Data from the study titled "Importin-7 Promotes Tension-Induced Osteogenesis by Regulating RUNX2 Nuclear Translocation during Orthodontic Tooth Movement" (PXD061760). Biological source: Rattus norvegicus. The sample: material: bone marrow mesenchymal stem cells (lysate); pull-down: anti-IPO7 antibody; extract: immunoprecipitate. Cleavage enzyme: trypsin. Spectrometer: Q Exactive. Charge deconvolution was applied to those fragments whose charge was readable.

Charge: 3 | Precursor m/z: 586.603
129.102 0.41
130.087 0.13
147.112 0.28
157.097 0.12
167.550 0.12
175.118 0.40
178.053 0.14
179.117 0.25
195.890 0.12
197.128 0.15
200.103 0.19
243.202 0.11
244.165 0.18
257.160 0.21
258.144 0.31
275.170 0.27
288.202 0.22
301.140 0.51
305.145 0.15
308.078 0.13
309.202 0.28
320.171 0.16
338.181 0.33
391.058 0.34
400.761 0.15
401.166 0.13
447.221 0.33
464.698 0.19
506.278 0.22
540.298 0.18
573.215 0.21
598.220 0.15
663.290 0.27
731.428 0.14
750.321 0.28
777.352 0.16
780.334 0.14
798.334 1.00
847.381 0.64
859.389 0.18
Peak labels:
147.112	y1 +K
275.170	y2 +Q
447.221	y4 +GD
663.290	y6 +TD
750.321	y7 +S
847.381	y8 +P
338.181	b3 +SLH
798.334	b8
129.102	y1-18
130.087	y1-17
257.160	y2-18
258.144	y2-17
320.171	b3-18
401.166	int. PSTD
573.215	int. PSTDGD
Candidate peptides:
1) SLHNSGSDLPSTDGDQK (prob. 99%)
Mods: none | Elemental formula: C70H112N22O31 | Theoretical neutral mass: 1756.7864 Da | Bonds covered: 8 of 16 | Protein match: NEDD4 binding protein 2 (N4bp2, A0A8I6A4H4) | Species: Rattus norvegicus | Measured neutral mass: 1756.787 Da | Residues the ladder does not order: S1-H3, N4-D8, T12-D13, G14-D15